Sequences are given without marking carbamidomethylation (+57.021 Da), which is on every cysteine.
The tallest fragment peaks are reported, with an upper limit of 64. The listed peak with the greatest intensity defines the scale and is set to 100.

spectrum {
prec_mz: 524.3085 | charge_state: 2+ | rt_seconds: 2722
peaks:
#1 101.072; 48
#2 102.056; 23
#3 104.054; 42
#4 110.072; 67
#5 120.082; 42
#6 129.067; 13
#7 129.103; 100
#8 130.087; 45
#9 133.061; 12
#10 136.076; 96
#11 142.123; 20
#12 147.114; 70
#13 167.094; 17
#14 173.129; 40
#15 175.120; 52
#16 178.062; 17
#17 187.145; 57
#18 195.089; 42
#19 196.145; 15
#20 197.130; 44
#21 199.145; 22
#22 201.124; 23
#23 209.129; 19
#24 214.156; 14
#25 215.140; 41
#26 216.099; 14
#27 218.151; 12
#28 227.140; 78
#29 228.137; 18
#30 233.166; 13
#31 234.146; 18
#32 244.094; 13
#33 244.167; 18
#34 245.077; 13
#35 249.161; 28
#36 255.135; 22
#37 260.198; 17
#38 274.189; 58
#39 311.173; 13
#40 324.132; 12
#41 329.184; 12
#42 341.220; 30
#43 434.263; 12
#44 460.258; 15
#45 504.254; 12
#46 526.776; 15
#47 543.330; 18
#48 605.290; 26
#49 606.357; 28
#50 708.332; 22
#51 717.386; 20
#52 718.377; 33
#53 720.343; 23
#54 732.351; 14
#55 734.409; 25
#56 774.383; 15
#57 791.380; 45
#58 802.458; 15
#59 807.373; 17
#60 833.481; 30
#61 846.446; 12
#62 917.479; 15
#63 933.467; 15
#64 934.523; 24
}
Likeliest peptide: ITVQTASLSK (0.99)
Monoisotopic mass: 1046.5972 Da
Error: +5.0 ppm
Matched intensity: 29%
Protein match: Mitochondrial thiamine pyrophosphate carrier 1 (CAALFM_C204180CA, A0A1D8PH37)
Position in protein: 156-165
Ions assigned:
| m/z | ion |
|---|---|
| 129.10 | y1-H2O |
| 147.11 | y1 |
| 187.15 | a2 |
| 101.07 | immonium Q |
| 130.09 | y1-NH3 |
| 197.13 | b2-H2O |
| 215.14 | b2 |
| 833.48 | y8 |
| 734.41 | y7 |
| 934.52 | y9 |
| 717.39 | y7-NH3 |
| 234.15 | y2 |
| 434.26 | y4 |
Likely co-fragmented peptide: LSQLTDDVR/2 at m/z 523.78, with y1 175.12, b2 201.12, y2 274.19, b3 329.18, y5 605.29, y6 718.38, y8 933.47

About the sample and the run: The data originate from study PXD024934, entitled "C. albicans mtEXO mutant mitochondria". The origin of the sample is Candida albicans. The sample: material: isolated mitochondria; extract: FASP trypsin digest. The proteins had been digested by trypsin. The spectra come from LTQ Orbitrap Elite, and fragmentation was by HCD.